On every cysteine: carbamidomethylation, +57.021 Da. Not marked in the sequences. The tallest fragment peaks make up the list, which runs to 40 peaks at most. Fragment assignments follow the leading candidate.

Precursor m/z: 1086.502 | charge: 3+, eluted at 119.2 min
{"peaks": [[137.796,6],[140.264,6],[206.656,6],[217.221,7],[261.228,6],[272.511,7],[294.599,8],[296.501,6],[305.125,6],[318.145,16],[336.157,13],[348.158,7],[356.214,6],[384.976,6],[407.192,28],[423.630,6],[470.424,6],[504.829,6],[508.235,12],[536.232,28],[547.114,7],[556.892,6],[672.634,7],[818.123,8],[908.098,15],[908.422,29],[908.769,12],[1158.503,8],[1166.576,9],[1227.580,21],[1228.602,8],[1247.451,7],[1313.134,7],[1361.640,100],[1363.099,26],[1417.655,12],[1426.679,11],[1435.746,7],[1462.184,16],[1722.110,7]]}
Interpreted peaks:
| m/z | ion |
|---|---|
| 318.15 | b3-H2O |
| 336.16 | b3 |
| 348.16 | internal-FAE |
| 407.19 | b4 |
| 536.23 | b5 |
| 1158.50 | y20^2 |
| 1227.58 | y10 |
| 1313.13 | y23^2 |
| 1361.64 | y24^2 |
| 1417.66 | y25-NH3^2 |
Possible identities:
1. STFAEPPLVDGEGNPINYEPEVYNPDHEK - 60%
Observed mass: 3256.484 Da

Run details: Taxon: Saccharomyces cerevisiae. The study maps lysine succinylation of proteins in purified mitochondria of Saccharomyces cerevisiae. Mitoplasts from wild type and an LSC1 deletion strain (succinyl-CoA ligase subunit) were analysed in biological triplicates, with anti-succinyllysine enrichment and a protein background aliquot. Experimental condition: material: mitochondria (mitoplasts); genotype: wild type; extract: anti-succinyllysine enrichment. Enzyme: trypsin. Which instrument and fragmentation? LTQ Orbitrap Elite and HCD.